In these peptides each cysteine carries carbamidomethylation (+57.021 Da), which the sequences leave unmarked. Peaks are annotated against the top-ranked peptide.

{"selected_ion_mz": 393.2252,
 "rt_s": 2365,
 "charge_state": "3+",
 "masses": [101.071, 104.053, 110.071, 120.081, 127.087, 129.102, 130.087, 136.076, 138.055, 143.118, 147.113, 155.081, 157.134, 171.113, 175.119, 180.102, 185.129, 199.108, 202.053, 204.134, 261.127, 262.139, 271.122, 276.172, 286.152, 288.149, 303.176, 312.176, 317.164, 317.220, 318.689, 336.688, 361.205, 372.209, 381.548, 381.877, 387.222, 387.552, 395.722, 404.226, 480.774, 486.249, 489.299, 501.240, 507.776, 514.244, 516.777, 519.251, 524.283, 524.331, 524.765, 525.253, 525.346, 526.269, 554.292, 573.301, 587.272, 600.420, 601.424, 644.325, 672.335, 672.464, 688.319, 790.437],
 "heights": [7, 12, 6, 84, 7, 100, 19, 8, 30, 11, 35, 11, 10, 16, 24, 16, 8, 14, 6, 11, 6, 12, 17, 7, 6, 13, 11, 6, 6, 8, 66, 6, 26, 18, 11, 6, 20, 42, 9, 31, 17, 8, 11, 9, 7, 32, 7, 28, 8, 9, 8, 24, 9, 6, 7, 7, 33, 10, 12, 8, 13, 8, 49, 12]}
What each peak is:
* 147.113 = y1
* 262.139 = y2
* 361.205 = y3
* 489.299 = y4
* 318.689 = y5++
* 129.102 = y1-H2O
* 130.087 = y1-NH3
* 524.283 = b5-H2O
* 672.335 = b6-NH3
* 507.776 = b9-NH3++
* 101.071 = a1
* 387.222 = parent-H2O+++
* 387.552 = parent-NH3+++
* 120.081 = imm F
Proposed sequence: QGKIDFKVDK
Est. probability: 0.99
Could also be: n/a
Modified residues: none
Elemental formula: C53H88N14O16
Backbone bonds with an ion: 5 of 9
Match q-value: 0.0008
Order not fixed by the main ion series: Q1-D5

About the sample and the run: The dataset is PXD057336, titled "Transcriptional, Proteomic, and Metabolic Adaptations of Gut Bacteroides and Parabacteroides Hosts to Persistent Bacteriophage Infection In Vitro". The digestion used trypsin. Instrument and fragmentation method: Orbitrap Exploris 480, HCD.